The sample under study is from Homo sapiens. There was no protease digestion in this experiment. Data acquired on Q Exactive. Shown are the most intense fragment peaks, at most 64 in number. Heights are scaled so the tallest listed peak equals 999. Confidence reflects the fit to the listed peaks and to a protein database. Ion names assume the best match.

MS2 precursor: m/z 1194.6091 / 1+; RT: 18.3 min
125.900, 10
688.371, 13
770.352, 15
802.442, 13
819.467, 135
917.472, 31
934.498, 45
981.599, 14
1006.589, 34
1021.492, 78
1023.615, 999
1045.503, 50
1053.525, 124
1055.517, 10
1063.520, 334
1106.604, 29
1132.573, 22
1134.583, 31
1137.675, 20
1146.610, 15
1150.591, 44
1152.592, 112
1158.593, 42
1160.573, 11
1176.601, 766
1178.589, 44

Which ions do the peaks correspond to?
819.467 [y6+], 934.498 [y7+], 770.352 [b6+], 1063.520 [b8+], 802.442 [y6-NH3+], 917.472 [y7-NH3+], 1045.503 [b8-H2O+], 1176.601 [prec-H2O+]

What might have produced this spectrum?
{"YPDTHRHRL": "99%"}

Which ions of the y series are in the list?
y6 and y7.

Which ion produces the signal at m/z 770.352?
What appears at m/z 770.352 is b6+, namely the first 6 residues (YPDTHR), charge 1+.

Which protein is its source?
Catalase (CAT, P04040), residues 358 to 366; number of other genes with the same peptide: 1.